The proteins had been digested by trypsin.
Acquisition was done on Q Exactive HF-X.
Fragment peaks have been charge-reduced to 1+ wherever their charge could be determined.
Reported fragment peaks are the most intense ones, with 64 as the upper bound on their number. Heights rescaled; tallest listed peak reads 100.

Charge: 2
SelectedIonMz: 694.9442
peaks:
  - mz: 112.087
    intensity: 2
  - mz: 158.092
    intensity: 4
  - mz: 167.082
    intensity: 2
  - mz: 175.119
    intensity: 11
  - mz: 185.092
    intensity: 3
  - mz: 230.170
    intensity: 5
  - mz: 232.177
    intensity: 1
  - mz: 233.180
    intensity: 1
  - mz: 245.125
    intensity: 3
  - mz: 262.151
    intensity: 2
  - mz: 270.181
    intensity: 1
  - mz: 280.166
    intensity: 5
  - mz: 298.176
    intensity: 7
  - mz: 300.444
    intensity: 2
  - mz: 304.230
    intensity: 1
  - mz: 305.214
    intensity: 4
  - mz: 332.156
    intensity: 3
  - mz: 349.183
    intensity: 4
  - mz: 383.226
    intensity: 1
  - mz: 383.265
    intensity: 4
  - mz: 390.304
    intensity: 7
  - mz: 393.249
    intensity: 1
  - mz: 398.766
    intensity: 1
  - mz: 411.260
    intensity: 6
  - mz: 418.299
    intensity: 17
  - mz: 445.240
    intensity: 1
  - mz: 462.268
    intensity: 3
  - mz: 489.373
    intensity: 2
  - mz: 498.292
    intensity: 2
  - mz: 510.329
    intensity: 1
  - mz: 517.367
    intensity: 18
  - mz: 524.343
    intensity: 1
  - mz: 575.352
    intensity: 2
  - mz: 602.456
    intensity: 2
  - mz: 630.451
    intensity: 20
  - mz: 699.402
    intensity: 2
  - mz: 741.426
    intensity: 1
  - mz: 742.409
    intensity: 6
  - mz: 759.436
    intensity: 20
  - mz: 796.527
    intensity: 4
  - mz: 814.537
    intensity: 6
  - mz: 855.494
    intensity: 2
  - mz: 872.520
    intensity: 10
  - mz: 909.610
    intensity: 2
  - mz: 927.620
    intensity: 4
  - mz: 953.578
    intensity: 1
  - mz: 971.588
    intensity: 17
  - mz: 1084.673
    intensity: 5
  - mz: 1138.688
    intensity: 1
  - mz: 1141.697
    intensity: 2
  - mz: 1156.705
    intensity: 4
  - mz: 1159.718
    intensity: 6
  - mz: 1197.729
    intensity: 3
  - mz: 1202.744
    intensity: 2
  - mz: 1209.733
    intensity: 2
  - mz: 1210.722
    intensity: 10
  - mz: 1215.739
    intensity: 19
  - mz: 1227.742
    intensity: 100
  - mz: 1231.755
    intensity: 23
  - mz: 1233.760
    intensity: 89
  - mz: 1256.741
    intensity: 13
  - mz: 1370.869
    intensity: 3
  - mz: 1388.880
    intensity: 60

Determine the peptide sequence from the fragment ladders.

Since the precursor at m/z 694.9442 has charge 2+, its neutral mass is 1387.874 Da.

y ladder as read from the C-terminus, with water plus a proton (19.018) as the base:
y1 175.119: +156.101 = R
y2 262.151: +87.032 = S
y3 349.183: +87.032 = S
y4 462.268: +113.085 = L/I
y5 575.352: +113.084 = L/I
y7 759.436: +184.084 = perhaps P + S (order unknown)
y8 872.520: +113.084 = L/I
y9 971.588: +99.068 = V
Last y ion to whole peptide (MH+): 417.29 = L/I with the terminal +304.21

b ladder as read from the N-terminus, with a proton (1.007) as the base:
b1 418.299: +417.292 = L/I with the terminal +304.21
b2 517.367: +99.068 = V
b3 630.451: +113.084 = L/I
b5 814.537: +184.086 = perhaps P + S (order unknown)
b6 927.620: +113.083 = L/I

These singly charged ions give only part of the sequence: (tmtpro)-LVL[gap 184.086]LLSSR. L = Leu or Ile.

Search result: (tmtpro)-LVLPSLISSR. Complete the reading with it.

Gap 184.086 -> PS (184.085)
Total: 1387.872 Da calculated, 1387.874 Da from the precursor.

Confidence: 99%
Peak labels:
imm. R-17	112.087
y1-17	158.092
y1	175.119
y2-17	245.125
y2	262.151
LPS-18 internal	280.166
LPS internal	298.176
intact tag	305.214
y3-17	332.156
y3	349.183
a1	390.304
LPSL internal	411.260
b1	418.299
y4-17	445.240
y4	462.268
a2	489.373
PSLIS internal	498.292
b2	517.367
y5	575.352
a3	602.456
b3	630.451
y7-18	741.426
y7-17	742.409
y7	759.436
b5-18	796.527
b5	814.537
y8-17	855.494
y8	872.520
b6-18	909.610
b6	927.620
y9-18	953.578
y9	971.588
prec	1388.880